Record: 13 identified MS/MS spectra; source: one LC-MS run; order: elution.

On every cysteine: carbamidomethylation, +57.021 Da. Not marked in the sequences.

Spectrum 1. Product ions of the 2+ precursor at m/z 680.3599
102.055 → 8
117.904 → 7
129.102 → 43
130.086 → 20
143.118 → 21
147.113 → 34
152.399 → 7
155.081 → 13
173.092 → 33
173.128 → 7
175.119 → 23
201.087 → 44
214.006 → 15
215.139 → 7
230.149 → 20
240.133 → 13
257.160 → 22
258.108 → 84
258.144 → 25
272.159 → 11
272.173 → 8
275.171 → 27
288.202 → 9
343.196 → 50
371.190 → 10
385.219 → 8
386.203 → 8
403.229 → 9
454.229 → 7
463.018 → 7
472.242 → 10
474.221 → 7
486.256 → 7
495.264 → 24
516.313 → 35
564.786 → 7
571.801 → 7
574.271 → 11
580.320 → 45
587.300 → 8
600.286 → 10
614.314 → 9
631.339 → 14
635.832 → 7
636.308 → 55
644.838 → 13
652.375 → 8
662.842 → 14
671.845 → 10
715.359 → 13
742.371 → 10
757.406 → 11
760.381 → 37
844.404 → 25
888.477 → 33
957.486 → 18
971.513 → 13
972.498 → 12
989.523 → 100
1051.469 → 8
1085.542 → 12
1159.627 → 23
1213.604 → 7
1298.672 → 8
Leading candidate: AEGITKEDLQQK (99%)
Backbone bonds with an ion: 11 of 11
Interpreted peaks: E immonium (102.055), y1-18 (129.102), y1-17 (130.086), y1 (147.113), a2 (173.092), b2 (201.087), int IT (215.139), int TK (230.149), y2-18 (257.160), b3 (258.108), y2-17 (258.144), int GIT (272.159), y2 (275.171), a4 (343.196), b4 (371.190), y3-18 (385.219), y3-17 (386.203), y3 (403.229), b5-18 (454.229), b5 (472.242), int TKED (474.221), y8-18^2 (486.256), y8^2 (495.264), y4 (516.313), y10-17^2 (571.801), y10^2 (580.320), y5-17 (614.314), y5 (631.339), y11-18^2 (635.832), y11^2 (644.838), p-17^2 (671.845), y6-18 (742.371), y6 (760.381), b8 (844.404), y7 (888.477), b9 (957.486), y8-18 (971.513), y8-17 (972.498), y8 (989.523), b10 (1085.542), y10 (1159.627), b11 (1213.604)

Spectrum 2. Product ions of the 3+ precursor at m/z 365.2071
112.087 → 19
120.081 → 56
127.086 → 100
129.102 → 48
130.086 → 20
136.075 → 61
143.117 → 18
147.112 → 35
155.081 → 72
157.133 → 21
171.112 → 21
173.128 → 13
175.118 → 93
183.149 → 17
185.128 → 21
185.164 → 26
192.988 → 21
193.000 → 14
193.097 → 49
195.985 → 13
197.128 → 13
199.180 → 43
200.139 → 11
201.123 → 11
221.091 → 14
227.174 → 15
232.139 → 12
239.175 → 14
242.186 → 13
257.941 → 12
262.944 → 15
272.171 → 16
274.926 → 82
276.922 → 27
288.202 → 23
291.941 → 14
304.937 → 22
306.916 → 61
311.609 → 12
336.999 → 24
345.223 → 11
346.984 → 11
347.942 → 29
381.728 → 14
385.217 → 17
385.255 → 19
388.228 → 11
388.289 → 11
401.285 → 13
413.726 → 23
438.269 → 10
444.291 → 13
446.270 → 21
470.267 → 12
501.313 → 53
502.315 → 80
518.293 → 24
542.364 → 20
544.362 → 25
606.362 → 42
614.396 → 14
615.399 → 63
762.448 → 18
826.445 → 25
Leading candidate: GPLGYAM[Oxidation]IKK (99%)
Backbone bonds with an ion: 6 of 9
Interpreted peaks: a2 (127.086), y1-18 (129.102), y1-17 (130.086), Y immonium (136.075), y1 (147.112), b2 (155.081), y7-64^2 (381.728), y6^2 (385.217), y3 (388.289), y7^2 (413.726), y8-64^2 (438.269), y8^2 (470.267), y4-17 (518.293), y5-64 (542.364), y5 (606.362), y7-64 (762.448), y7 (826.445)

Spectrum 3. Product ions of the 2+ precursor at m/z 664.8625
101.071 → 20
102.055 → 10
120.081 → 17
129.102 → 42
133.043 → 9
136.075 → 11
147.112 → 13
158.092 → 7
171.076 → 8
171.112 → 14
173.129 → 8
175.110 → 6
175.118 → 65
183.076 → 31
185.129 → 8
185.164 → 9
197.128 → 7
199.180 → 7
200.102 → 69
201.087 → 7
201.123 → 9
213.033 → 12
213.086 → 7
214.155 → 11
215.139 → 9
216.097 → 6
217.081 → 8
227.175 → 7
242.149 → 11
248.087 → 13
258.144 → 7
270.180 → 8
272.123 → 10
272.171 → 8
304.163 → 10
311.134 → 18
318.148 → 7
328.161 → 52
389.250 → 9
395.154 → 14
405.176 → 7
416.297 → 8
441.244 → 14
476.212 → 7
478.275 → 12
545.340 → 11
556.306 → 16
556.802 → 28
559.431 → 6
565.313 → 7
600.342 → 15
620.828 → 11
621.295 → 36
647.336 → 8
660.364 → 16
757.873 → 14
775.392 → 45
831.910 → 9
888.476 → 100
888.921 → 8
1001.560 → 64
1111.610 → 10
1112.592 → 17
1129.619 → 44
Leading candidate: AQQIIDDELKR (99%)
Backbone bonds with an ion: 8 of 10
Interpreted peaks: Q immonium (101.071), E immonium (102.055), y1-17 (158.092), y1 (175.118), b2-17 (183.076), int II-28 (199.180), b2 (200.102), int QI-28 (214.155), int II (227.175), int QI (242.149), b3-17 (311.134), b3 (328.161), y3 (416.297), b4 (441.244), y4 (545.340), y9-18^2 (556.306), y9-17^2 (556.802), y9^2 (565.313), y10-17^2 (620.828), y5 (660.364), y6 (775.392), y7 (888.476), y8 (1001.560), y9-18 (1111.610), y9-17 (1112.592), y9 (1129.619)

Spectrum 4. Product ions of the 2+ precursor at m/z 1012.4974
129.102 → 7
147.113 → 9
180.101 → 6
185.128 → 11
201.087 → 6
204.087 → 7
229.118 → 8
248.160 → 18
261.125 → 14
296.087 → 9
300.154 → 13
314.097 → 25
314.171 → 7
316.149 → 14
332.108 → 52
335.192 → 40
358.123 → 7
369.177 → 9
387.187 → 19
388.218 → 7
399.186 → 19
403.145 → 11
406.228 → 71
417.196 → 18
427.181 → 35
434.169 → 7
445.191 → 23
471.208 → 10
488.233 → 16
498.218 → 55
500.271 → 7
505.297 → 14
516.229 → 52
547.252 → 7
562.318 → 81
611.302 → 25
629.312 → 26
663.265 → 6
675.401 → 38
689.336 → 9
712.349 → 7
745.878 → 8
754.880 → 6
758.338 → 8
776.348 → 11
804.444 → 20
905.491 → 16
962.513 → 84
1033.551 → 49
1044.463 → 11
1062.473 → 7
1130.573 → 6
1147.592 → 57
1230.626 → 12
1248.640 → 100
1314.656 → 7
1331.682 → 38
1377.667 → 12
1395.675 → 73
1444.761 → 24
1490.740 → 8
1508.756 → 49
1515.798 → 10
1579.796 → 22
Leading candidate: ESDLALM[Oxidation]TNAGTEIGVASTK (99%)
Backbone bonds with an ion: 17 of 19
Interpreted peaks: y1-18 (129.102), y1 (147.113), int LA (185.128), int DL (229.118), y2 (248.160), int LM[Oxidation] (261.125), int DLA (300.154), b3-18 (314.097), int SDL (316.149), b3 (332.108), y3 (335.192), int SDLA (387.187), y4-18 (388.218), y4 (406.228), a4 (417.196), b4-18 (427.181), int M[Oxidation]TNA (434.169), b4 (445.191), a5 (488.233), b5-18 (498.218), y5 (505.297), b5 (516.229), y6 (562.318), b6-18 (611.302), b6 (629.312), y7 (675.401), y14-18^2 (689.336), b7-64 (712.349), y15-18^2 (745.878), y15^2 (754.880), b7-18 (758.338), b7 (776.348), y8 (804.444), y9 (905.491), y10 (962.513), y11 (1033.551), b10-18 (1044.463), b10 (1062.473), y12-17 (1130.573), y12 (1147.592), y13-18 (1230.626), y13 (1248.640), y14-64 (1331.682), y14-18 (1377.667), y14 (1395.675), y15-64 (1444.761), y15-18 (1490.740), y15 (1508.756), y16-64 (1515.798), y16 (1579.796)

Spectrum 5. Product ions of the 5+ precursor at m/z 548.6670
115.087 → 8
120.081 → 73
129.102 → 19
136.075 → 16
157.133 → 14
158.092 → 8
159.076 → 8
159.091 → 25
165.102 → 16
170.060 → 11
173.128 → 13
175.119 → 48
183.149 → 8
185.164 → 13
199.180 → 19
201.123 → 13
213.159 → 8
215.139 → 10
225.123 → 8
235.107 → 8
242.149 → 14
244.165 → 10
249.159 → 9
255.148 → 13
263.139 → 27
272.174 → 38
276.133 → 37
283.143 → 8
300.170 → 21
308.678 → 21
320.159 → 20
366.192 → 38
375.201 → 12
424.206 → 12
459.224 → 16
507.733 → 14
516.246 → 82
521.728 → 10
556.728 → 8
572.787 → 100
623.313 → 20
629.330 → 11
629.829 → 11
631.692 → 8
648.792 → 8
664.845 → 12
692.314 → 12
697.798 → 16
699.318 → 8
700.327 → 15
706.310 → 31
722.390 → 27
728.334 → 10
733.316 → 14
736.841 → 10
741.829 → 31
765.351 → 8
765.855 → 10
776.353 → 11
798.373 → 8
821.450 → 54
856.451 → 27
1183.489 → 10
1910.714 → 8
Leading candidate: WLLYSEHHCGQAIINADDEVGRR (90%)
Backbone bonds with an ion: 10 of 22
Interpreted peaks: Y immonium (136.075), y1-17 (158.092), W immonium (159.091), y1 (175.119), a2 (272.174), b2 (300.170), y5^2 (308.678), y6^2 (366.192), y8^2 (459.224), y9-17^2 (507.733), y9^2 (516.246), y10^2 (572.787), y11^2 (629.330), y11^2 isotope (629.829), y12^2 (664.845), b11-17^2 (697.798), b11^2 (706.310), b12-17^2 (733.316), b12^2 (741.829), y20^3 (776.353), b13^2 (798.373)

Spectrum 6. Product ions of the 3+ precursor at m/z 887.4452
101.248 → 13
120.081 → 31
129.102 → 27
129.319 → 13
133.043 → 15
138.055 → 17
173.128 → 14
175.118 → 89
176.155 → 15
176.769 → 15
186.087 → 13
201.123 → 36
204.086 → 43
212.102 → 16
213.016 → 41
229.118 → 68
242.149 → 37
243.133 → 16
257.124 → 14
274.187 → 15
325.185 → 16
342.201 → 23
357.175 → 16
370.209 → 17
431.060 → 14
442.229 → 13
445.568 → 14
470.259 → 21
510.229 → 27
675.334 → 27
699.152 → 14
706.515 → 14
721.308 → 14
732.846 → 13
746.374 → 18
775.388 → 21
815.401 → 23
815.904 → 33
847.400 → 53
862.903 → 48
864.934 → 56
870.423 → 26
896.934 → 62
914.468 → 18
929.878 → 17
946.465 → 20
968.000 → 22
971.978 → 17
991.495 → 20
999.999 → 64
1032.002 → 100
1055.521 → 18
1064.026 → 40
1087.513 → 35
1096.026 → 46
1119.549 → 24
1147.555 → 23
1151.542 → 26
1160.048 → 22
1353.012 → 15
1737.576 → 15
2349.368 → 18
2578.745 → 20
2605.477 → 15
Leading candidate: IDIQQGNVVTQDM[Oxidation]IDQLRPGM[Oxidation]TR (98%)
Backbone bonds with an ion: 11 of 22
Interpreted peaks: y1 (175.118), a2 (201.123), y3^2 (212.102), b2 (229.118), b3 (342.201), int DIQ (357.175), int IQQ (370.209), b4 (470.259), y11^2 (675.334), y12^2 (732.846), y14-64^2 (815.401), y14-64^2 isotope (815.904), y14^2 (847.400), y15-64^2 (864.934), y15^2 (896.934), y16-64^2 (914.468), y16^2 (946.465), y18-64^2 (999.999), y18^2 (1032.002), y19-64^2 (1064.026), y19-17^2 (1087.513), y19^2 (1096.026), b20^2 (1119.549), y20-17^2 (1151.542), y20^2 (1160.048)

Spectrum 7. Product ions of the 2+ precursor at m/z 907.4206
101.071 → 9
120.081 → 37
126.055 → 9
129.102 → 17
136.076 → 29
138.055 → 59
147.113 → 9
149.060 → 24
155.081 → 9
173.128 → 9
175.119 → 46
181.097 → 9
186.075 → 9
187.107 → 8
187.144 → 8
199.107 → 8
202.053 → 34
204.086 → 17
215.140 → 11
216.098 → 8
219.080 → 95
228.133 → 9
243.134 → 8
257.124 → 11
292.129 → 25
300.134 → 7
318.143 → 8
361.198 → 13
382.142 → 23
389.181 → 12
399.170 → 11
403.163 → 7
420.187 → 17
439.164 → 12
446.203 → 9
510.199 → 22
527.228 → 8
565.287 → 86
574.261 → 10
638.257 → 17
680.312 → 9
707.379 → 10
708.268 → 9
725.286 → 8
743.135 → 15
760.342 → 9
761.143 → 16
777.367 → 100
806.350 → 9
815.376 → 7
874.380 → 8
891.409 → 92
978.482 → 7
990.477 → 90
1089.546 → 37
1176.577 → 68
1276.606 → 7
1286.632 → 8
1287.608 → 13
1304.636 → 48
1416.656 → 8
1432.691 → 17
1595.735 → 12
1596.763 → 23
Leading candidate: AM[Oxidation]YQQSVVNPDGFWR (99%)
Backbone bonds with an ion: 12 of 14
Interpreted peaks: Q immonium (101.071), F immonium (120.081), Y immonium (136.076), b2-64 (155.081), y1 (175.119), int SV (187.107), int QS (216.098), b2 (219.080), int QQ (257.124), int YQ (292.129), b3-64 (318.143), y2 (361.198), b3 (382.142), int YQQ (420.187), int M[Oxidation]YQ (439.164), b4-64 (446.203), b4 (510.199), y4 (565.287), b5-64 (574.261), b5 (638.257), y5 (680.312), b6-17 (708.268), b6 (725.286), y6-17 (760.342), y6 (777.367), b7-18 (806.350), y7-17 (874.380), y7 (891.409), y8 (990.477), y9 (1089.546), y10 (1176.577), y11-18 (1286.632), y11-17 (1287.608), y11 (1304.636), y12 (1432.691)

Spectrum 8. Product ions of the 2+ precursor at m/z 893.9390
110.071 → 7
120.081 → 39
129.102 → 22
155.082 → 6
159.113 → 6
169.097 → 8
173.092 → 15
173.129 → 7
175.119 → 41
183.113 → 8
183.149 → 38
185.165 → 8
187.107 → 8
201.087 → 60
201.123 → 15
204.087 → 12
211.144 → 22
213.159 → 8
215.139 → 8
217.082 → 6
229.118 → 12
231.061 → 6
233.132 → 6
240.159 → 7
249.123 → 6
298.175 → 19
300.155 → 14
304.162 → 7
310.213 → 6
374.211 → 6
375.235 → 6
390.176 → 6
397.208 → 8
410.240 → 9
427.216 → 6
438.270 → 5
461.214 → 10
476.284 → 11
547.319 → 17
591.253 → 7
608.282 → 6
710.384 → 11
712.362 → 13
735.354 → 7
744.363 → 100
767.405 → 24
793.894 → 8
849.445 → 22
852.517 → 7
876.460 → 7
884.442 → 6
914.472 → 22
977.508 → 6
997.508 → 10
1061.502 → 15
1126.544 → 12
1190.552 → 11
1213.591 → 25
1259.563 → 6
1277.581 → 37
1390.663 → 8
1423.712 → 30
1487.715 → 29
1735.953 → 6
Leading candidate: AEVPLSEM[Oxidation]FGYATSLR (99%)
Backbone bonds with an ion: 13 of 15
Interpreted peaks: F immonium (120.081), a2 (173.092), int LS-28 (173.129), y1 (175.119), int LS-18 (183.113), int PL-28 (183.149), b2 (201.087), int LS (201.123), int PL (211.144), int SE (217.082), int EV (229.118), int PLS (298.175), b3 (300.155), int VPL (310.213), y3 (375.235), b4 (397.208), int PLSE (427.216), y4 (476.284), y5 (547.319), y6 (710.384), y13-64^2 (712.362), y13-18^2 (735.354), y13^2 (744.363), y7 (767.405), y14^2 (793.894), y8 (914.472), y9-64 (997.508), y9 (1061.502), y10 (1190.552), y11-64 (1213.591), y11-18 (1259.563), y11 (1277.581), y12 (1390.663), y13-64 (1423.712), y13 (1487.715)

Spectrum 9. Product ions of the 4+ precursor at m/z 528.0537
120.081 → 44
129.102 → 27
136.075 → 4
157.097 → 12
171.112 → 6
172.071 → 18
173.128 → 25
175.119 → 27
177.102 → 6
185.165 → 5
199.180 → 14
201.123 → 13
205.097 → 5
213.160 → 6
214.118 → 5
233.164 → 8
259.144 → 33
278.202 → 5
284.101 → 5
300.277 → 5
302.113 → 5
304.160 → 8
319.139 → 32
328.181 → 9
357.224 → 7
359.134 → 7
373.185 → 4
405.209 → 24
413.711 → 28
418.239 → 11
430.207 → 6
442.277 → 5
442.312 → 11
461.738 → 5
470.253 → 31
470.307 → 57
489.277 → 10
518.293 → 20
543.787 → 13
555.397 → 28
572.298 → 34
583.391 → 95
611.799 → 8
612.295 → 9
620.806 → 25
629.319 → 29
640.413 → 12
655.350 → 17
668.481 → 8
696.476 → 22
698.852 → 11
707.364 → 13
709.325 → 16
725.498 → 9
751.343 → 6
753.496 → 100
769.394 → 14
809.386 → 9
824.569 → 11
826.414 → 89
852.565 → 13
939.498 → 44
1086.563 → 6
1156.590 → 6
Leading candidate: TRVLILGVNGFIGNHLTER (99%)
Backbone bonds with an ion: 16 of 18
Interpreted peaks: F immonium (120.081), int GV-28 (129.102), int GV (157.097), int LG (171.112), int NG (172.071), y1 (175.119), int GF-28 (177.102), int VL-28 (185.165), int GF (205.097), int VL (213.160), int VN (214.118), y2 (304.160), int NGF (319.139), y5^2 (328.181), b3 (357.224), y3 (405.209), y7^2 (413.711), a4 (442.312), y8-17^2 (461.738), y8^2 (470.253), b4 (470.307), y4 (518.293), y9^2 (543.787), a5 (555.397), y10^2 (572.298), b5 (583.391), y11-17^2 (620.806), y11^2 (629.319), y5 (655.350), a6 (668.481), b6 (696.476), y13-17^2 (698.852), y13^2 (707.364), a7 (725.498), b7 (753.496), y6 (769.394), y7-17 (809.386), a8 (824.569), y7 (826.414), b8 (852.565), y8 (939.498), y9 (1086.563)

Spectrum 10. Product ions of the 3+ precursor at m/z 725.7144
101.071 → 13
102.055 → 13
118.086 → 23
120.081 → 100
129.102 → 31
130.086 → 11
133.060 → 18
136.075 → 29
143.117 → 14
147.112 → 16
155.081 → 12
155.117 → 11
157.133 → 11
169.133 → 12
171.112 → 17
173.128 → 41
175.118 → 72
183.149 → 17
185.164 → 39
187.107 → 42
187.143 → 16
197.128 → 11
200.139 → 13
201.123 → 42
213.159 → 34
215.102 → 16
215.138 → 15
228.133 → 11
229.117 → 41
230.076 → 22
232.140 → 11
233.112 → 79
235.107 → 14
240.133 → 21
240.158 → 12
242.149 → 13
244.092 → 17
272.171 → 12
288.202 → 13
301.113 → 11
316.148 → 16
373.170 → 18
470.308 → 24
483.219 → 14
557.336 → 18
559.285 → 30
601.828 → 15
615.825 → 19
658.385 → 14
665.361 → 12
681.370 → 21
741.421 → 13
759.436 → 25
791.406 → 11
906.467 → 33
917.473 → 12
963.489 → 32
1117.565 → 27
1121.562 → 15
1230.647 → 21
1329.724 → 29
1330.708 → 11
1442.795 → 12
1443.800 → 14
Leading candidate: RVTLSTTM[Oxidation]GPGLVIDQGSLDV (99%)
Backbone bonds with an ion: 12 of 20
Interpreted peaks: Q immonium (101.071), y1 (118.086), b2-17^2 (120.081), y2-18 (215.102), y2 (233.112), int DQG (301.113), int SLD (316.148), int GSLD (373.170), b4 (470.308), b5 (557.336), b11^2 (559.285), b12^2 (615.825), b6 (658.385), b13^2 (665.361), b7-18 (741.421), b7 (759.436), b8 (906.467), b9 (963.489), b11 (1117.565), b12 (1230.647), b13 (1329.724), b14 (1442.795), b14 isotope (1443.800)

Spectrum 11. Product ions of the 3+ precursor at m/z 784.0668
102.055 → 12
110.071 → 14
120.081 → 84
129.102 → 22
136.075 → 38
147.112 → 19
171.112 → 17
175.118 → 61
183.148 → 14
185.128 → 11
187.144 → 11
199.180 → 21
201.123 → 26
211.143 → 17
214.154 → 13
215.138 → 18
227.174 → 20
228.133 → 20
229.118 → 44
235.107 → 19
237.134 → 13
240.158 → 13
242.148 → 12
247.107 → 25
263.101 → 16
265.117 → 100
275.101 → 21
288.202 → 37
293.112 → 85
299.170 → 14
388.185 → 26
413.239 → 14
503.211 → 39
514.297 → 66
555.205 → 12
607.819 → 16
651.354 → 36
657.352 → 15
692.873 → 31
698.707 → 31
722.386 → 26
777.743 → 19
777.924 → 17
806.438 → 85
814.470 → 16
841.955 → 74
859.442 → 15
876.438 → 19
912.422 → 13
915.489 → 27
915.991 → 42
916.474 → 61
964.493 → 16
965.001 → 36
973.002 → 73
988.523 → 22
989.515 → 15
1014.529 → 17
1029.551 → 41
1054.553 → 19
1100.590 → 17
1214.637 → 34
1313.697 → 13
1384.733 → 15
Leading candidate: EYIDFAGGIAVNALGHAHPELR (99%)
Backbone bonds with an ion: 18 of 21
Interpreted peaks: a1 (102.055), H immonium (110.071), F immonium (120.081), Y immonium (136.075), int GI (171.112), y1 (175.118), int IA (185.128), int ID-28 (201.123), int GGI (228.133), int ID (229.118), int DF-28 (235.107), int GIA (242.148), int DF (263.101), a2 (265.117), b2-18 (275.101), y2 (288.202), b2 (293.112), int NAL (299.170), b3-18 (388.185), b4-18 (503.211), y4 (514.297), y11^2 (607.819), y5 (651.354), y12^2 (657.352), y13^2 (692.873), y6 (722.386), y15^2 (777.924), y16^2 (806.438), y17^2 (841.955), y7 (859.442), y18^2 (915.489), y18^2 isotope (915.991), y8 (916.474), y19-17^2 (964.493), y19^2 (973.002), y9 (1029.551), y10 (1100.590), y11 (1214.637), y12 (1313.697), y13 (1384.733)

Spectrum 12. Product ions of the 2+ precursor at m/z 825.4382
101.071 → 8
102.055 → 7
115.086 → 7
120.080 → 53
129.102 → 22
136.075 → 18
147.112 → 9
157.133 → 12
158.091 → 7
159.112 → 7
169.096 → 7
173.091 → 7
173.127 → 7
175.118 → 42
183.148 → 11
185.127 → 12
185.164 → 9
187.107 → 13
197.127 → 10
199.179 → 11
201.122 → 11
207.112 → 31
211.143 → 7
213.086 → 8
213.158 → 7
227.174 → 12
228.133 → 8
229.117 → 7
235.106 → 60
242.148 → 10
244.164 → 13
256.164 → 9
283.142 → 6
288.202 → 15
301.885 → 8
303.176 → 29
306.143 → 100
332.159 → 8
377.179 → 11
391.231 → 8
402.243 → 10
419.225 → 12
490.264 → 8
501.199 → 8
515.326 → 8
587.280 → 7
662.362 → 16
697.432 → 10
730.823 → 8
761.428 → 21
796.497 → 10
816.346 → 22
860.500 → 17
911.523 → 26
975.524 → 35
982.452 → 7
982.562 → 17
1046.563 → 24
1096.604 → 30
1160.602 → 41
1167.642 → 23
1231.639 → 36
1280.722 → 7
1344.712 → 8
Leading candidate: SFALANADVVM[Oxidation]LVGAR (99%)
Backbone bonds with an ion: 13 of 15
Interpreted peaks: F immonium (120.080), int AL-28 (157.133), y1-17 (158.091), y1 (175.118), int AL (185.127), int LV-28 (185.164), a2 (207.112), int LV (213.158), int VGA (228.133), b2 (235.106), int ALA (256.164), y3 (303.176), b3 (306.143), a4 (391.231), y4 (402.243), b4 (419.225), b5 (490.264), y5 (515.326), b6-17 (587.280), y6 (662.362), y7-64 (697.432), y7 (761.428), y8-64 (796.497), y8 (860.500), y9-64 (911.523), y9 (975.524), y10-64 (982.562), y10 (1046.563), y11-64 (1096.604), y11 (1160.602), y12-64 (1167.642), y12 (1231.639), y13-64 (1280.722), y13 (1344.712)

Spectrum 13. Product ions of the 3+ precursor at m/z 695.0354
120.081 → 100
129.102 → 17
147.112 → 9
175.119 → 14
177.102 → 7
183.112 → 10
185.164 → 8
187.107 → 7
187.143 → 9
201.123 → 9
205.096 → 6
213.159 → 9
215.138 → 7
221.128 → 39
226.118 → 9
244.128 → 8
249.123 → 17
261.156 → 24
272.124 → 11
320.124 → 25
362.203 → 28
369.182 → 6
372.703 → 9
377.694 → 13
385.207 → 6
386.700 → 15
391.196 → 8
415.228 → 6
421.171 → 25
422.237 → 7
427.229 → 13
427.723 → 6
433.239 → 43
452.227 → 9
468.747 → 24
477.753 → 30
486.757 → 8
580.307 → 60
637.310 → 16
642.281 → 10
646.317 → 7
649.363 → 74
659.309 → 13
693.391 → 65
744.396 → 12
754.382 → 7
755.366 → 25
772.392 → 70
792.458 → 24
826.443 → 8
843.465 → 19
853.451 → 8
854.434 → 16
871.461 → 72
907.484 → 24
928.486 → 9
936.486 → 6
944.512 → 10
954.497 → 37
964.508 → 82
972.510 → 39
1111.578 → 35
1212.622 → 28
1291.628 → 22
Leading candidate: QTDRGTLVTFGDVLFATNK (99%)
Backbone bonds with an ion: 13 of 18
Interpreted peaks: F immonium (120.081), y1-18 (129.102), y1 (147.112), int FG-28 (177.102), int VT-18 (183.112), int LV-28 (185.164), int TL-28 (187.143), int VT (201.123), int FG (205.096), int LV (213.159), int TL (215.138), int TF-28 (221.128), y2-17 (244.128), int TF (249.123), y2 (261.156), int GDV (272.124), int FGD (320.124), y3 (362.203), b7-18^2 (377.694), int GDVL (385.207), b7^2 (386.700), y4-18 (415.228), int TFGD (421.171), b8-18^2 (427.229), b8-17^2 (427.723), y4 (433.239), b9-18^2 (477.753), b9^2 (486.757), y5 (580.307), b12-18^2 (637.310), b6-17 (642.281), b12^2 (646.317), b6 (659.309), y6 (693.391), a7 (744.396), b7-18 (754.382), b7-17 (755.366), b7 (772.392), y7 (792.458), a8 (843.465), b8-18 (853.451), b8-17 (854.434), b8 (871.461), y8 (907.484), a9 (944.512), b9-18 (954.497), y9 (964.508), b9 (972.510), y10 (1111.578), y11 (1212.622), b12 (1291.628)

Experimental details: The proteins were cleaved with trypsin. Instrument | Q Exactive HF.